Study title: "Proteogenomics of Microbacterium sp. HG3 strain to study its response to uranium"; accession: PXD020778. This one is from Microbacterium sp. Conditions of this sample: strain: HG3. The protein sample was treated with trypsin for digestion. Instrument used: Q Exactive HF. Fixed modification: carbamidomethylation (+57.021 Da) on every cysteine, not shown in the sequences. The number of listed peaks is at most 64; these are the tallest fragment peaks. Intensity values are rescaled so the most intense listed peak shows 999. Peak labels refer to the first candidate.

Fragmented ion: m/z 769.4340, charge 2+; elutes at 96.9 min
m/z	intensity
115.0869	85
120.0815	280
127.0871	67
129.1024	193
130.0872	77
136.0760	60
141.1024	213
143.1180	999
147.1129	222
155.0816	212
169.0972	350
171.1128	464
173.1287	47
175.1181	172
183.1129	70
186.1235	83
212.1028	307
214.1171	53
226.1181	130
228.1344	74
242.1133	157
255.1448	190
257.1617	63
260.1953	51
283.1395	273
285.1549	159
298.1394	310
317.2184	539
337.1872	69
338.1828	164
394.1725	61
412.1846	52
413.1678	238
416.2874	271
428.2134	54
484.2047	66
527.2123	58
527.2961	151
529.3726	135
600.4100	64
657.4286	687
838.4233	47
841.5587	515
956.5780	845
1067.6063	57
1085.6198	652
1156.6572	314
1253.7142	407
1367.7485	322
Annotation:
m/z 143.1180: a_2
m/z 956.5780: y_10
m/z 657.4286: y_7
m/z 1085.6198: y_11
m/z 317.2184: y_3
m/z 841.5587: y_9
m/z 171.1128: b_2
m/z 1253.7142: y_13
m/z 169.0972: internal-PA
m/z 1367.7485: y_15
m/z 1156.6572: y_12
m/z 298.1394: internal-PAE
m/z 212.1028: internal-GGP
m/z 283.1395: internal-GGPA
m/z 416.2874: y_4
m/z 413.1678: internal-PAED
m/z 147.1129: y_1
m/z 141.1024: internal-PA-CO
m/z 155.0816: internal-GP
m/z 129.1024: y_1-H2O
m/z 285.1549: b_4
m/z 529.3726: y_5
m/z 226.1181: internal-GPA
m/z 130.0872: y_1-NH3
m/z 228.1344: b_3
m/z 127.0871: internal-GP-CO
m/z 484.2047: internal-PAEDA
m/z 600.4100: y_6
m/z 257.1617: a_4
m/z 1067.6063: y_11-H2O
m/z 214.1171: internal-VGG
m/z 260.1953: y_2
ID: AVGGPAEDALGALVGLK
Match confidence: high
Mods: none
Monoisotopic mass: 1536.8512 Da
Precursor error: +1.5 ppm
Share of listed intensity explained: 84%
Observed mass: 1536.853 Da
Residues the ladder does not order: A1-V2, A9-L10